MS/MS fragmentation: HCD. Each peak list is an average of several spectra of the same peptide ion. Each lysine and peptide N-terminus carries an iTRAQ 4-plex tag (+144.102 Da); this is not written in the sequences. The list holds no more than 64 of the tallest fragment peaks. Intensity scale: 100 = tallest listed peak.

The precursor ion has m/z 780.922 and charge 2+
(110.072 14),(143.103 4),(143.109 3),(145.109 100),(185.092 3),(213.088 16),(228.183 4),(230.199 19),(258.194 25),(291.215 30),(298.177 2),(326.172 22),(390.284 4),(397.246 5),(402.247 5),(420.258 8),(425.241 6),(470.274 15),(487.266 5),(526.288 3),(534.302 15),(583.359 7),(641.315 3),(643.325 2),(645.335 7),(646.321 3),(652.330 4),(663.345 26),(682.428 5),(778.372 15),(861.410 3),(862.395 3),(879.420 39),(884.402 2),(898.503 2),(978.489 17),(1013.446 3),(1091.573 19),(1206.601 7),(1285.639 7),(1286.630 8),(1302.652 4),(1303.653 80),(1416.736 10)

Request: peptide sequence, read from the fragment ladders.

Charge 2+ and m/z 780.922 put the neutral mass of the precursor at 1559.829 Da.

y ions, from the C-terminus, starting at water plus a proton (19.018):
y1 291.215: +272.197 = K(+144.10)
y2 420.258: +129.043 = E
y3 534.302: +114.044 = N
y4 663.345: +129.043 = E
y5 778.372: +115.027 = D
y6 879.420: +101.048 = T
y7 978.489: +99.069 = V
y8 1091.573: +113.084 = L/I
y9 1206.601: +115.028 = D
y10 1303.653: +97.052 = P
Spacing between the final y ion and MH+: 257.18 = L/I with the terminal +144.10

Beginning at a proton (1.007), read the b ions from the N-terminus:
b1 258.194: +257.187 = L/I with the terminal +144.10
b3 470.274: +212.080 = a gap (could be D + P, in either order)
b4 583.359: +113.085 = L/I
b5 682.428: +99.069 = V
b7 898.503: +216.075 = a gap (could be C + L/I, or D + T, or E + S, in either order)

Peptide match IPDLVTDENEK; calc. mass 1559.829 Da. Note that the steps do not separate L from I.

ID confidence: very strong, 99%
Assignments: 145.109 intact tag | 185.092 internal-PD-CO | 213.088 internal-PD | 230.199 a1 | 258.194 b1 | 291.215 y1 | 326.172 internal-PDL | 402.247 y2-H2O | 420.258 y2 | 425.241 internal-PDLV | 470.274 b3 | 526.288 internal-PDLVT | 534.302 y3 | 583.359 b4 | 641.315 internal-PDLVTD | 643.325 y10-H2O++ | 645.335 y4-H2O | 646.321 y4-NH3 | 652.330 y10++ | 663.345 y4 | 682.428 b5 | 778.372 y5 | 861.410 y6-H2O | 862.395 y6-NH3 | 879.420 y6 | 898.503 b7 | 978.489 y7 | 1091.573 y8 | 1206.601 y9 | 1285.639 y10-H2O | 1286.630 y10-NH3 | 1303.653 y10